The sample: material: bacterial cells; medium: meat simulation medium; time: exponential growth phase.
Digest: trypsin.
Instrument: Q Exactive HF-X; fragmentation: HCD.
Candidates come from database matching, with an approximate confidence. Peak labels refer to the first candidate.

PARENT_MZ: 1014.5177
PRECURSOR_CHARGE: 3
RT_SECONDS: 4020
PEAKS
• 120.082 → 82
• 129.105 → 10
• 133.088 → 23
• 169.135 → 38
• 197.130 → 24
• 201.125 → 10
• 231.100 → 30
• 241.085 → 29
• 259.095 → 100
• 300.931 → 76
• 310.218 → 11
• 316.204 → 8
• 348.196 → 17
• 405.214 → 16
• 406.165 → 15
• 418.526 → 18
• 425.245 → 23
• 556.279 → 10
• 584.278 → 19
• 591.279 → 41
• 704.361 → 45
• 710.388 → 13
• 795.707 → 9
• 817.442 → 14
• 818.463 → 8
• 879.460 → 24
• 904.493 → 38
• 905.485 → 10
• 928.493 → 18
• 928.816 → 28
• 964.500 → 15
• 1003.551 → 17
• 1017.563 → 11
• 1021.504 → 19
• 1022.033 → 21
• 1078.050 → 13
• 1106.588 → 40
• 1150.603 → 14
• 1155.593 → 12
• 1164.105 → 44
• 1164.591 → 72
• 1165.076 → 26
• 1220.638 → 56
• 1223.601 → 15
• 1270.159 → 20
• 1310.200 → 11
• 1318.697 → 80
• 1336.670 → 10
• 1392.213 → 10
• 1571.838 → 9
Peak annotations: y(5) (405.214); y(7) +GE (591.279); y(8) +L (704.361); y(9) +I (817.442); y(10) +S (904.493); y(11) +V (1003.551); y(12) +F (1150.603); y(14) +GE (1336.670); y(20)²⁺ (1021.504); y(21)²⁺ +I (1078.050); y(22)²⁺ +G (1106.588); y(24)²⁺ +LN[Deamidated] (1220.638); y(25)²⁺ +V (1270.159); y(26)²⁺ +P (1318.697); y(26)³⁺ (879.460); y(27)²⁺ +F (1392.213); b(2) +EE (259.095); b(3) +F (406.165); y(1)-H2O (129.105); b(2)-H2O (241.085); b(5)-H2O (584.278); a(2) (231.100); int PV-CO (169.135); int PV (197.130); int LS (201.125); int LSF (348.196); int PVLN[Deamidated] (425.245); imm F (120.082)
Peptide: EEFPVLN[Deamidated]GIDLSFDKGEFVSILGESGGGK
P(correct): 85%
Competing matches: another sequence or form (15%)
Molecular formula: C137H209N31O47 | Error: +13.0 ppm | Backbone bonds with an ion: 15 of 28 | Neutral mass: 3040.531 Da | Residues whose order the peaks leave open: L6-N7, D10-K15, G16-E17, G23-E24, S25-K29